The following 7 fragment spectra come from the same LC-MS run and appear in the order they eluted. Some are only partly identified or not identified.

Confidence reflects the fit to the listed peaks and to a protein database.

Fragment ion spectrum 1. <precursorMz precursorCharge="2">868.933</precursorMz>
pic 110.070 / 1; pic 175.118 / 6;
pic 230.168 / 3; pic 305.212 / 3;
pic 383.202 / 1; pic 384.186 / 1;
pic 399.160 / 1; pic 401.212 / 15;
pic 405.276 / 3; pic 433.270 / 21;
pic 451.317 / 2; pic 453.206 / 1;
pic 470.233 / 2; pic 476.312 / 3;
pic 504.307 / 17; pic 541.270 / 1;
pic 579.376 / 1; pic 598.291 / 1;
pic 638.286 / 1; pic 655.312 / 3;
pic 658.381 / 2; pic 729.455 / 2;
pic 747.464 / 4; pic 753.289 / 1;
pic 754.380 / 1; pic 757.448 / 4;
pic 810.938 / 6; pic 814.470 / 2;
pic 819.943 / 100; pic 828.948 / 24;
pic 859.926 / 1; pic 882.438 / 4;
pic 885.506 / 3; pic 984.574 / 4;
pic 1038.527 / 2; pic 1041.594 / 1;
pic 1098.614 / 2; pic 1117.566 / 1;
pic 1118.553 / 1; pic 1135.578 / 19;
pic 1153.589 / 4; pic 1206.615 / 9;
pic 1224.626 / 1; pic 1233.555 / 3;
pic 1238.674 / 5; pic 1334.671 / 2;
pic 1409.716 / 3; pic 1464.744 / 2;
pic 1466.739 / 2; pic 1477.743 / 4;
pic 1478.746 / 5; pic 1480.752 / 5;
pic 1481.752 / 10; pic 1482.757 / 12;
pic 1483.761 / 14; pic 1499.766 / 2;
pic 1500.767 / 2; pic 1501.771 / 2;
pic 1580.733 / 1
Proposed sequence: [TMTpro]-QAPGVGAVGGAS[Phospho]PER (near certain)
Assignments:
pic 110.070 / 1 <n/a>; pic 175.118 / 6 <y1>;
pic 230.168 / 3 <n/a>; pic 305.212 / 3 <cleaved tag>;
pic 383.202 / 1 <y3-H2O>; pic 384.186 / 1 <y3-NH3>;
pic 399.160 / 1 <n/a>; pic 401.212 / 15 <y3>;
pic 405.276 / 3 <a1>; pic 433.270 / 21 <b1>;
pic 451.317 / 2 <n/a>; pic 453.206 / 1 <n/a>;
pic 470.233 / 2 <y4-H3PO4>; pic 476.312 / 3 <a2>;
pic 504.307 / 17 <b2>; pic 541.270 / 1 <y5-H3PO4>;
pic 579.376 / 1 <n/a>; pic 598.291 / 1 <y6-H3PO4>;
pic 638.286 / 1 <n/a>; pic 655.312 / 3 <y7-H3PO4>;
pic 658.381 / 2 <b4>; pic 729.455 / 2 <a5>;
pic 747.464 / 4 <n/a>; pic 753.289 / 1 <y7>;
pic 754.380 / 1 <y8-H3PO4>; pic 757.448 / 4 <b5>;
pic 810.938 / 6 <n/a>; pic 814.470 / 2 <b6>;
pic 819.943 / 100 <p-H3PO4 2+>; pic 828.948 / 24 <n/a>;
pic 859.926 / 1 <p-H2O 2+>; pic 882.438 / 4 <y10-H3PO4>;
pic 885.506 / 3 <b7>; pic 984.574 / 4 <b8>;
pic 1038.527 / 2 <y12-H3PO4>; pic 1041.594 / 1 <b9>;
pic 1098.614 / 2 <b10>; pic 1117.566 / 1 <n/a>;
pic 1118.553 / 1 <n/a>; pic 1135.578 / 19 <y13-H3PO4>;
pic 1153.589 / 4 <n/a>; pic 1206.615 / 9 <y14-H3PO4>;
pic 1224.626 / 1 <n/a>; pic 1233.555 / 3 <y13>;
pic 1238.674 / 5 <b12-H3PO4>; pic 1334.671 / 2 <n/a>;
pic 1409.716 / 3 <n/a>; pic 1464.744 / 2 <n/a>;
pic 1466.739 / 2 <n/a>; pic 1477.743 / 4 <n/a>;
pic 1478.746 / 5 <n/a>; pic 1480.752 / 5 <n/a>;
pic 1481.752 / 10 <n/a>; pic 1482.757 / 12 <n/a>;
pic 1483.761 / 14 <n/a>; pic 1499.766 / 2 <n/a>;
pic 1500.767 / 2 <n/a>; pic 1501.771 / 2 <n/a>;
pic 1580.733 / 1 <n/a>

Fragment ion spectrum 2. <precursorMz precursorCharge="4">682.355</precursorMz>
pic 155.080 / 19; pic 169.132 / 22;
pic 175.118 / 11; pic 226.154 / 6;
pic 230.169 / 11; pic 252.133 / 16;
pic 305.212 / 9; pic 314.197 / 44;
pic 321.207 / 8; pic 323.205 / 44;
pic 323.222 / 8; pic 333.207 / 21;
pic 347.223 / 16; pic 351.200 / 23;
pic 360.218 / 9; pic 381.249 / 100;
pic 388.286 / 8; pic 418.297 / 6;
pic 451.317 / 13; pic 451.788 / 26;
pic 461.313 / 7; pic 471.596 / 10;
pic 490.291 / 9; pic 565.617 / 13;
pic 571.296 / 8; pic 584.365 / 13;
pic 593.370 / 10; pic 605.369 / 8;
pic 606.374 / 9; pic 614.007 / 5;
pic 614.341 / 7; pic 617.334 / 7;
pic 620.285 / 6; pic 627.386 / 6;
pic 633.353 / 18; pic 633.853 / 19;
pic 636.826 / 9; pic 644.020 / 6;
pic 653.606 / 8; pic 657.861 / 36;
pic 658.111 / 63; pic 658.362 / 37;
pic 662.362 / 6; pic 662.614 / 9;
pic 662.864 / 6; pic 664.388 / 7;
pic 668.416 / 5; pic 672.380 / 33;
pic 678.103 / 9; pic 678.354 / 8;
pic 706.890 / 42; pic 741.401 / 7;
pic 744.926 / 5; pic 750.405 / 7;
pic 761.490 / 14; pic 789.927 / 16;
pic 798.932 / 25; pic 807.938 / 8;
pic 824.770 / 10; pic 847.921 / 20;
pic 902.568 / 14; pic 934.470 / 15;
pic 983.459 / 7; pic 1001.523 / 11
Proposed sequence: [TMTpro]-RPS[Phospho]PSGASDLQLQEDPGK[TMTpro]R (toss-up)
Assignments:
pic 155.080 / 19 <n/a>; pic 169.132 / 22 <n/a>;
pic 175.118 / 11 <y1>; pic 226.154 / 6 <n/a>;
pic 230.169 / 11 <n/a>; pic 252.133 / 16 <n/a>;
pic 305.212 / 9 <cleaved tag>; pic 314.197 / 44 <b3-H3PO4 2+>;
pic 321.207 / 8 <n/a>; pic 323.205 / 44 <n/a>;
pic 323.222 / 8 <n/a>; pic 333.207 / 21 <n/a>;
pic 347.223 / 16 <n/a>; pic 351.200 / 23 <n/a>;
pic 360.218 / 9 <n/a>; pic 381.249 / 100 <y4 2+>;
pic 388.286 / 8 <n/a>; pic 418.297 / 6 <n/a>;
pic 451.317 / 13 <n/a>; pic 451.788 / 26 <n/a>;
pic 461.313 / 7 <b1>; pic 471.596 / 10 <n/a>;
pic 490.291 / 9 <n/a>; pic 565.617 / 13 <n/a>;
pic 571.296 / 8 <b9-H3PO4 2+>; pic 584.365 / 13 <n/a>;
pic 593.370 / 10 <n/a>; pic 605.369 / 8 <n/a>;
pic 606.374 / 9 <n/a>; pic 614.007 / 5 <n/a>;
pic 614.341 / 7 <n/a>; pic 617.334 / 7 <n/a>;
pic 620.285 / 6 <b9 2+>; pic 627.386 / 6 <b3-H3PO4>;
pic 633.353 / 18 <n/a>; pic 633.853 / 19 <n/a>;
pic 636.826 / 9 <n/a>; pic 644.020 / 6 <n/a>;
pic 653.606 / 8 <n/a>; pic 657.861 / 36 <p-H3PO4 4+>;
pic 658.111 / 63 <p-H3PO4 4+ iso1>; pic 658.362 / 37 <p-H3PO4 4+ iso2>;
pic 662.362 / 6 <n/a>; pic 662.614 / 9 <n/a>;
pic 662.864 / 6 <n/a>; pic 664.388 / 7 <n/a>;
pic 668.416 / 5 <n/a>; pic 672.380 / 33 <n/a>;
pic 678.103 / 9 <p-NH3 4+>; pic 678.354 / 8 <p-NH3 4+ iso1>;
pic 706.890 / 42 <n/a>; pic 741.401 / 7 <n/a>;
pic 744.926 / 5 <n/a>; pic 750.405 / 7 <n/a>;
pic 761.490 / 14 <y4>; pic 789.927 / 16 <n/a>;
pic 798.932 / 25 <n/a>; pic 807.938 / 8 <n/a>;
pic 824.770 / 10 <n/a>; pic 847.921 / 20 <n/a>;
pic 902.568 / 14 <n/a>; pic 934.470 / 15 <b15-H3PO4 2+>;
pic 983.459 / 7 <b15 2+>; pic 1001.523 / 11 <y16 2+>

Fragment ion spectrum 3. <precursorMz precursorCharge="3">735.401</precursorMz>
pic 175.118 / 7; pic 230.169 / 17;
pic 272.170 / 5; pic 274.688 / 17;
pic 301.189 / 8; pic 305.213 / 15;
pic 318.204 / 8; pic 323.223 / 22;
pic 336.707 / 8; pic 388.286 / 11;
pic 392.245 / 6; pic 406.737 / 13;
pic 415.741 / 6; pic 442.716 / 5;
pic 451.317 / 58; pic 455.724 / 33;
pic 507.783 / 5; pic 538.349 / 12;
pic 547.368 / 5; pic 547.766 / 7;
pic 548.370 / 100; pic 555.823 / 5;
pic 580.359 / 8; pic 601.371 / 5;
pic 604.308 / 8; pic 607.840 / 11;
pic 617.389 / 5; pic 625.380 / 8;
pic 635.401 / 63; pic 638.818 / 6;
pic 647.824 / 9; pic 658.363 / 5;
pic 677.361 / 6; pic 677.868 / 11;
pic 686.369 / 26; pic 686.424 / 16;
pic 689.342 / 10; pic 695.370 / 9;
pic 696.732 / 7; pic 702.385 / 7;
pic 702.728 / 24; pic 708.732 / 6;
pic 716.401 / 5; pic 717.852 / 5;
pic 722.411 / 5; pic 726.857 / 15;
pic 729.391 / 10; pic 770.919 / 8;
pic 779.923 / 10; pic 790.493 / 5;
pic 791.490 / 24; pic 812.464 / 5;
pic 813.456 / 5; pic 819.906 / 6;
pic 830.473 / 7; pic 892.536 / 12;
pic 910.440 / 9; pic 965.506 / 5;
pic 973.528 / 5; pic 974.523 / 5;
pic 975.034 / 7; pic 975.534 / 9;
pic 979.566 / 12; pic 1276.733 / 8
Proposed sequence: [TMTpro]-RAS[Phospho]AGTPSLSTGVSPK[TMTpro] (very likely)
Assignments:
pic 175.118 / 7 <n/a>; pic 230.169 / 17 <n/a>;
pic 272.170 / 5 <n/a>; pic 274.688 / 17 <y2 2+>;
pic 301.189 / 8 <b3-H3PO4 2+>; pic 305.213 / 15 <cleaved tag>;
pic 318.204 / 8 <y3 2+>; pic 323.223 / 22 <n/a>;
pic 336.707 / 8 <b4-H3PO4 2+>; pic 388.286 / 11 <n/a>;
pic 392.245 / 6 <n/a>; pic 406.737 / 13 <n/a>;
pic 415.741 / 6 <b6-H3PO4 2+>; pic 442.716 / 5 <n/a>;
pic 451.317 / 58 <y1>; pic 455.724 / 33 <b6-H2O 2+>;
pic 507.783 / 5 <b8-H3PO4 2+>; pic 538.349 / 12 <n/a>;
pic 547.368 / 5 <n/a>; pic 547.766 / 7 <b8-H2O 2+>;
pic 548.370 / 100 <y2>; pic 555.823 / 5 <n/a>;
pic 580.359 / 8 <n/a>; pic 601.371 / 5 <b3-H3PO4>;
pic 604.308 / 8 <b9-H2O 2+>; pic 607.840 / 11 <b10-H3PO4 2+>;
pic 617.389 / 5 <y3-H2O>; pic 625.380 / 8 <n/a>;
pic 635.401 / 63 <y3>; pic 638.818 / 6 <n/a>;
pic 647.824 / 9 <b10-H2O 2+>; pic 658.363 / 5 <b11-H3PO4 2+>;
pic 677.361 / 6 <n/a>; pic 677.868 / 11 <n/a>;
pic 686.369 / 26 <n/a>; pic 686.424 / 16 <n/a>;
pic 689.342 / 10 <n/a>; pic 695.370 / 9 <n/a>;
pic 696.732 / 7 <n/a>; pic 702.385 / 7 <n/a>;
pic 702.728 / 24 <n/a>; pic 708.732 / 6 <n/a>;
pic 716.401 / 5 <n/a>; pic 717.852 / 5 <n/a>;
pic 722.411 / 5 <n/a>; pic 726.857 / 15 <b12-H2O 2+>;
pic 729.391 / 10 <p-H2O 3+>; pic 770.919 / 8 <n/a>;
pic 779.923 / 10 <b14-H3PO4 2+>; pic 790.493 / 5 <n/a>;
pic 791.490 / 24 <y5>; pic 812.464 / 5 <n/a>;
pic 813.456 / 5 <n/a>; pic 819.906 / 6 <b14-H2O 2+>;
pic 830.473 / 7 <b6-H3PO4>; pic 892.536 / 12 <y6>;
pic 910.440 / 9 <b6-H2O>; pic 965.506 / 5 <n/a>;
pic 973.528 / 5 <n/a>; pic 974.523 / 5 <n/a>;
pic 975.034 / 7 <n/a>; pic 975.534 / 9 <n/a>;
pic 979.566 / 12 <y7>; pic 1276.733 / 8 <y10>

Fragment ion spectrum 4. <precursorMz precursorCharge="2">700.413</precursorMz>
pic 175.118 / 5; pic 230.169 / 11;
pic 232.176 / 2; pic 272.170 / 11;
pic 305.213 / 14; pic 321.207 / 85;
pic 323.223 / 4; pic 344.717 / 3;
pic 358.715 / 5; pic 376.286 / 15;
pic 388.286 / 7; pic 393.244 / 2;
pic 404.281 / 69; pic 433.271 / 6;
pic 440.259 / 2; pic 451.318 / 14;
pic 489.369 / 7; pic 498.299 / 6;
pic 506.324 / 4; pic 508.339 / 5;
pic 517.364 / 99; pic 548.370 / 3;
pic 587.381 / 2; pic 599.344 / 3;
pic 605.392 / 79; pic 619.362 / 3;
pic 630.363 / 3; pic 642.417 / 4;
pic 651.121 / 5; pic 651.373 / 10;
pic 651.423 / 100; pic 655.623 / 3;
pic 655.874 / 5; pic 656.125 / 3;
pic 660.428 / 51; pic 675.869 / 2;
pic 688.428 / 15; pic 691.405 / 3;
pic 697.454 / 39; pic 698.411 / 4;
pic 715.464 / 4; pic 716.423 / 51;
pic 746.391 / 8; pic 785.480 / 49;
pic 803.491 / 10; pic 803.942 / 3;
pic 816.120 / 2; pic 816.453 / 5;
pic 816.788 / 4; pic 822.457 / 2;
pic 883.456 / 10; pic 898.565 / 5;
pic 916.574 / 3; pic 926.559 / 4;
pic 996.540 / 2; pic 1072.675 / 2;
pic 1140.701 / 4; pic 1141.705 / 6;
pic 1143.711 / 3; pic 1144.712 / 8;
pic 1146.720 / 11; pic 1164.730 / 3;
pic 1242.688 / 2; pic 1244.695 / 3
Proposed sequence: [TMTpro]-VIPT[Phospho]PGK[TMTpro] (very likely)
Assignments:
pic 175.118 / 5 <n/a>; pic 230.169 / 11 <n/a>;
pic 232.176 / 2 <n/a>; pic 272.170 / 11 <n/a>;
pic 305.213 / 14 <cleaved tag>; pic 321.207 / 85 <n/a>;
pic 323.223 / 4 <n/a>; pic 344.717 / 3 <y4-H3PO4 2+>;
pic 358.715 / 5 <n/a>; pic 376.286 / 15 <a1>;
pic 388.286 / 7 <n/a>; pic 393.244 / 2 <y5-H3PO4 2+>;
pic 404.281 / 69 <b1>; pic 433.271 / 6 <n/a>;
pic 440.259 / 2 <n/a>; pic 451.318 / 14 <y1>;
pic 489.369 / 7 <a2>; pic 498.299 / 6 <n/a>;
pic 506.324 / 4 <n/a>; pic 508.339 / 5 <y2>;
pic 517.364 / 99 <b2>; pic 548.370 / 3 <n/a>;
pic 587.381 / 2 <y3-H2O>; pic 599.344 / 3 <n/a>;
pic 605.392 / 79 <y3>; pic 619.362 / 3 <n/a>;
pic 630.363 / 3 <n/a>; pic 642.417 / 4 <n/a>;
pic 651.121 / 5 <n/a>; pic 651.373 / 10 <n/a>;
pic 651.423 / 100 <p-H3PO4 2+>; pic 655.623 / 3 <n/a>;
pic 655.874 / 5 <n/a>; pic 656.125 / 3 <n/a>;
pic 660.428 / 51 <n/a>; pic 675.869 / 2 <n/a>;
pic 688.428 / 15 <y4-H3PO4>; pic 691.405 / 3 <p-H2O 2+>;
pic 697.454 / 39 <b4-H3PO4>; pic 698.411 / 4 <n/a>;
pic 715.464 / 4 <n/a>; pic 716.423 / 51 <n/a>;
pic 746.391 / 8 <n/a>; pic 785.480 / 49 <y5-H3PO4>;
pic 803.491 / 10 <n/a>; pic 803.942 / 3 <n/a>;
pic 816.120 / 2 <n/a>; pic 816.453 / 5 <n/a>;
pic 816.788 / 4 <n/a>; pic 822.457 / 2 <n/a>;
pic 883.456 / 10 <y5>; pic 898.565 / 5 <y6-H3PO4>;
pic 916.574 / 3 <n/a>; pic 926.559 / 4 <n/a>;
pic 996.540 / 2 <y6>; pic 1072.675 / 2 <n/a>;
pic 1140.701 / 4 <n/a>; pic 1141.705 / 6 <n/a>;
pic 1143.711 / 3 <n/a>; pic 1144.712 / 8 <n/a>;
pic 1146.720 / 11 <n/a>; pic 1164.730 / 3 <n/a>;
pic 1242.688 / 2 <n/a>; pic 1244.695 / 3 <n/a>

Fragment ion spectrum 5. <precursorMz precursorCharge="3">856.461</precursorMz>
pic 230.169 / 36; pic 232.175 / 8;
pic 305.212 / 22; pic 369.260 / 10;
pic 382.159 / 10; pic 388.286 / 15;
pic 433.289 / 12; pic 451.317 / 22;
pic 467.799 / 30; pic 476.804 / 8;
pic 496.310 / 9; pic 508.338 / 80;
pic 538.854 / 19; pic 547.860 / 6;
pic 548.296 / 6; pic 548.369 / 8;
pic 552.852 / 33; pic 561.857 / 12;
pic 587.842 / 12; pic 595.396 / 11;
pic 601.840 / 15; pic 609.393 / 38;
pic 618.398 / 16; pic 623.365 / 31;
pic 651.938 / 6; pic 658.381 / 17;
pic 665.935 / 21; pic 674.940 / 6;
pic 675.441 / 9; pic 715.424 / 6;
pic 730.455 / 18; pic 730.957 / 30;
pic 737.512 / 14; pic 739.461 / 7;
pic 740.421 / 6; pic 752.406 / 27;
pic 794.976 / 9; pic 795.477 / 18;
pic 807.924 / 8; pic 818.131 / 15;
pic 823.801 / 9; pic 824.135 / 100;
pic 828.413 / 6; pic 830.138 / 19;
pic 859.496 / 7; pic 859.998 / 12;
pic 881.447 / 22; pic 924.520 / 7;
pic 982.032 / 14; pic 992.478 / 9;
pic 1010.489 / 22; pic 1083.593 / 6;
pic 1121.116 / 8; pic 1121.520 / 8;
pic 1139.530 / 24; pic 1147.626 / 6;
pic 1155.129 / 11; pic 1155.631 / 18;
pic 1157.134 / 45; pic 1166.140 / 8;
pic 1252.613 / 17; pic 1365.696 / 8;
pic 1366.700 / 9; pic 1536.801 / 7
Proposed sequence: [TMTpro]-K[TMTpro]QS[Phospho]GLLLEEEEDGK[TMTpro] (near certain)
Assignments:
pic 230.169 / 36 <n/a>; pic 232.175 / 8 <n/a>;
pic 305.212 / 22 <cleaved tag>; pic 369.260 / 10 <b1 2+>;
pic 382.159 / 10 <n/a>; pic 388.286 / 15 <n/a>;
pic 433.289 / 12 <b2 2+>; pic 451.317 / 22 <y1>;
pic 467.799 / 30 <b3-H3PO4 2+>; pic 476.804 / 8 <n/a>;
pic 496.310 / 9 <b4-H3PO4 2+>; pic 508.338 / 80 <y2>;
pic 538.854 / 19 <n/a>; pic 547.860 / 6 <n/a>;
pic 548.296 / 6 <n/a>; pic 548.369 / 8 <n/a>;
pic 552.852 / 33 <b5-H3PO4 2+>; pic 561.857 / 12 <n/a>;
pic 587.842 / 12 <n/a>; pic 595.396 / 11 <n/a>;
pic 601.840 / 15 <b5 2+>; pic 609.393 / 38 <b6-H3PO4 2+>;
pic 618.398 / 16 <n/a>; pic 623.365 / 31 <y3>;
pic 651.938 / 6 <n/a>; pic 658.381 / 17 <b6 2+>;
pic 665.935 / 21 <b7-H3PO4 2+>; pic 674.940 / 6 <n/a>;
pic 675.441 / 9 <n/a>; pic 715.424 / 6 <n/a>;
pic 730.455 / 18 <b8-H3PO4 2+>; pic 730.957 / 30 <b8-H3PO4 2+ iso1>;
pic 737.512 / 14 <b1>; pic 739.461 / 7 <n/a>;
pic 740.421 / 6 <n/a>; pic 752.406 / 27 <y4>;
pic 794.976 / 9 <b9-H3PO4 2+>; pic 795.477 / 18 <n/a>;
pic 807.924 / 8 <n/a>; pic 818.131 / 15 <n/a>;
pic 823.801 / 9 <p-H3PO4 3+>; pic 824.135 / 100 <n/a>;
pic 828.413 / 6 <n/a>; pic 830.138 / 19 <n/a>;
pic 859.496 / 7 <b10-H3PO4 2+>; pic 859.998 / 12 <b10-H3PO4 2+ iso1>;
pic 881.447 / 22 <y5>; pic 924.520 / 7 <n/a>;
pic 982.032 / 14 <n/a>; pic 992.478 / 9 <y6-H2O>;
pic 1010.489 / 22 <y6>; pic 1083.593 / 6 <n/a>;
pic 1121.116 / 8 <n/a>; pic 1121.520 / 8 <y7-H2O>;
pic 1139.530 / 24 <y7>; pic 1147.626 / 6 <n/a>;
pic 1155.129 / 11 <n/a>; pic 1155.631 / 18 <n/a>;
pic 1157.134 / 45 <n/a>; pic 1166.140 / 8 <n/a>;
pic 1252.613 / 17 <y8>; pic 1365.696 / 8 <y9>;
pic 1366.700 / 9 <y9 iso1>; pic 1536.801 / 7 <n/a>

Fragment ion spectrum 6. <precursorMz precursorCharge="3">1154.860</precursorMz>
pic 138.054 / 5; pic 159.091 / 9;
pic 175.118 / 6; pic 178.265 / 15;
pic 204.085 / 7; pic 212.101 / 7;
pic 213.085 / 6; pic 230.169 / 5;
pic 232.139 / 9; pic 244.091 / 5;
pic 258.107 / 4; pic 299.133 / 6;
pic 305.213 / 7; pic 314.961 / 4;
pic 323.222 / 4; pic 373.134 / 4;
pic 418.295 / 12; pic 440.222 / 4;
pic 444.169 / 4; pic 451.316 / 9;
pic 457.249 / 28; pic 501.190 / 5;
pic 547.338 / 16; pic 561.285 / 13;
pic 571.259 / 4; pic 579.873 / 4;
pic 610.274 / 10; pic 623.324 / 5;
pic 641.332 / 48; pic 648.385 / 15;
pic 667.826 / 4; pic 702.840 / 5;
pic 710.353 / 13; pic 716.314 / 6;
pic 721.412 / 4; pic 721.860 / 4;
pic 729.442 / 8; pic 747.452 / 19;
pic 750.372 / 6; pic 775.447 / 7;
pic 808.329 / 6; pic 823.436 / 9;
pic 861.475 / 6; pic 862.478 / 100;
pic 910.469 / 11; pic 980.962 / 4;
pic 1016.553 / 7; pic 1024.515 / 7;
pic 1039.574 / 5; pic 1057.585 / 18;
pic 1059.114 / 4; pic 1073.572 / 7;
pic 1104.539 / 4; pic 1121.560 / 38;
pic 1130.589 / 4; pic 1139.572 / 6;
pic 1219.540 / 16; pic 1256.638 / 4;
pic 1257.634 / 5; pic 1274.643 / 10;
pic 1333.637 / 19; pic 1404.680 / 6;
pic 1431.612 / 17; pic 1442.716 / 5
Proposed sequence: [TMTpro]-LETVDPGGGGSWGADQEAPDPNSLS[Phospho]PSPQGR (very likely)
Assignments:
pic 138.054 / 5 <n/a>; pic 159.091 / 9 <immonium W>;
pic 175.118 / 6 <y1>; pic 178.265 / 15 <n/a>;
pic 204.085 / 7 <n/a>; pic 212.101 / 7 <internal PN>;
pic 213.085 / 6 <internal DP>; pic 230.169 / 5 <n/a>;
pic 232.139 / 9 <y2>; pic 244.091 / 5 <internal DQ>;
pic 258.107 / 4 <internal QE>; pic 299.133 / 6 <internal PNS>;
pic 305.213 / 7 <cleaved tag>; pic 314.961 / 4 <n/a>;
pic 323.222 / 4 <n/a>; pic 373.134 / 4 <internal DQE>;
pic 418.295 / 12 <b1>; pic 440.222 / 4 <y4-NH3>;
pic 444.169 / 4 <internal ADQE>; pic 451.316 / 9 <n/a>;
pic 457.249 / 28 <y4>; pic 501.190 / 5 <n/a>;
pic 547.338 / 16 <b2>; pic 561.285 / 13 <y11-H3PO4 2+>;
pic 571.259 / 4 <n/a>; pic 579.873 / 4 <n/a>;
pic 610.274 / 10 <y11 2+>; pic 623.324 / 5 <y6-H2O>;
pic 641.332 / 48 <y6>; pic 648.385 / 15 <b3>;
pic 667.826 / 4 <n/a>; pic 702.840 / 5 <y14-H3PO4 2+>;
pic 710.353 / 13 <y7-H3PO4>; pic 716.314 / 6 <y13 2+>;
pic 721.412 / 4 <n/a>; pic 721.860 / 4 <n/a>;
pic 729.442 / 8 <b4-H2O>; pic 747.452 / 19 <b4>;
pic 750.372 / 6 <n/a>; pic 775.447 / 7 <n/a>;
pic 808.329 / 6 <y7>; pic 823.436 / 9 <y8-H3PO4>;
pic 861.475 / 6 <n/a>; pic 862.478 / 100 <b5>;
pic 910.469 / 11 <y9-H3PO4>; pic 980.962 / 4 <n/a>;
pic 1016.553 / 7 <b7>; pic 1024.515 / 7 <y10-H3PO4>;
pic 1039.574 / 5 <n/a>; pic 1057.585 / 18 <n/a>;
pic 1059.114 / 4 <n/a>; pic 1073.572 / 7 <b8>;
pic 1104.539 / 4 <n/a>; pic 1121.560 / 38 <y11-H3PO4>;
pic 1130.589 / 4 <b9>; pic 1139.572 / 6 <n/a>;
pic 1219.540 / 16 <y11>; pic 1256.638 / 4 <b11-H2O>;
pic 1257.634 / 5 <b11-H2O iso1>; pic 1274.643 / 10 <b11>;
pic 1333.637 / 19 <y13-H3PO4>; pic 1404.680 / 6 <y14-H3PO4>;
pic 1431.612 / 17 <y13>; pic 1442.716 / 5 <b12-H2O>

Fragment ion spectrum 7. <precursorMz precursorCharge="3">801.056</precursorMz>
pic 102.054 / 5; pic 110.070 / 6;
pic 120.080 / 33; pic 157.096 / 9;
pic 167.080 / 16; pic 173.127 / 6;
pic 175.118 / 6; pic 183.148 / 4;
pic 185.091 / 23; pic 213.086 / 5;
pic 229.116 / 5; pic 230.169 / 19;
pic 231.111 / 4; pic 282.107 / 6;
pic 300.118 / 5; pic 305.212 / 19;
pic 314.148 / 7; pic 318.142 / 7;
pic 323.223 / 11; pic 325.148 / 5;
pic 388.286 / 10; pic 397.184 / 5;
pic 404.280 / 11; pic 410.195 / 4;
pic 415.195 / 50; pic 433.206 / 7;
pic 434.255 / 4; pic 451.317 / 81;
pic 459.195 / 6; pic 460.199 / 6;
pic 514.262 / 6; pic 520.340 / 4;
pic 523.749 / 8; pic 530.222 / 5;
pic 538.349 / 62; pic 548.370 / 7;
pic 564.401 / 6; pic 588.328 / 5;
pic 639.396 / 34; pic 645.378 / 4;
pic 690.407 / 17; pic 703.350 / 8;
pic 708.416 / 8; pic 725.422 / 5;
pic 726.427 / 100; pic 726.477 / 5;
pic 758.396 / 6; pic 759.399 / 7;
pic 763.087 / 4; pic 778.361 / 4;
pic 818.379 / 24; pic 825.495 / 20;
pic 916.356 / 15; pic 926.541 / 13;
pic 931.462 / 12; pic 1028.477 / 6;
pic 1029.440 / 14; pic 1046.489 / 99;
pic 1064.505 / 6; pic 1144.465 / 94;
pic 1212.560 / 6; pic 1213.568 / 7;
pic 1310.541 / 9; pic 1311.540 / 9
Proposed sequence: [TMTpro]-VS[Phospho]DDDLDPSFTVSTSK[TMTpro] (very likely)
Assignments:
pic 102.054 / 5 <n/a>; pic 110.070 / 6 <n/a>;
pic 120.080 / 33 <immonium F>; pic 157.096 / 9 <internal PS-CO>;
pic 167.080 / 16 <internal PS-H2O>; pic 173.127 / 6 <n/a>;
pic 175.118 / 6 <n/a>; pic 183.148 / 4 <n/a>;
pic 185.091 / 23 <internal PS>; pic 213.086 / 5 <internal DP>;
pic 229.116 / 5 <internal DL>; pic 230.169 / 19 <n/a>;
pic 231.111 / 4 <n/a>; pic 282.107 / 6 <internal DPS-H2O>;
pic 300.118 / 5 <internal DPS>; pic 305.212 / 19 <cleaved tag>;
pic 314.148 / 7 <n/a>; pic 318.142 / 7 <n/a>;
pic 323.223 / 11 <n/a>; pic 325.148 / 5 <n/a>;
pic 388.286 / 10 <n/a>; pic 397.184 / 5 <n/a>;
pic 404.280 / 11 <b1>; pic 410.195 / 4 <n/a>;
pic 415.195 / 50 <n/a>; pic 433.206 / 7 <internal PSFT>;
pic 434.255 / 4 <n/a>; pic 451.317 / 81 <y1>;
pic 459.195 / 6 <n/a>; pic 460.199 / 6 <n/a>;
pic 514.262 / 6 <n/a>; pic 520.340 / 4 <y2-H2O>;
pic 523.749 / 8 <n/a>; pic 530.222 / 5 <n/a>;
pic 538.349 / 62 <y2>; pic 548.370 / 7 <n/a>;
pic 564.401 / 6 <n/a>; pic 588.328 / 5 <b3-H3PO4>;
pic 639.396 / 34 <y3>; pic 645.378 / 4 <n/a>;
pic 690.407 / 17 <n/a>; pic 703.350 / 8 <b4-H3PO4>;
pic 708.416 / 8 <y4-H2O>; pic 725.422 / 5 <n/a>;
pic 726.427 / 100 <y4>; pic 726.477 / 5 <n/a>;
pic 758.396 / 6 <n/a>; pic 759.399 / 7 <n/a>;
pic 763.087 / 4 <n/a>; pic 778.361 / 4 <n/a>;
pic 818.379 / 24 <b5-H3PO4>; pic 825.495 / 20 <y5>;
pic 916.356 / 15 <b5>; pic 926.541 / 13 <y6>;
pic 931.462 / 12 <b6-H3PO4>; pic 1028.477 / 6 <n/a>;
pic 1029.440 / 14 <b6>; pic 1046.489 / 99 <b7-H3PO4>;
pic 1064.505 / 6 <n/a>; pic 1144.465 / 94 <b7>;
pic 1212.560 / 6 <n/a>; pic 1213.568 / 7 <n/a>;
pic 1310.541 / 9 <b9-H2O>; pic 1311.540 / 9 <b9-H2O iso1>

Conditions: Sample details: fraction: 5. Digestion protease: trypsin. Tandem mass spectra were obtained by HCD.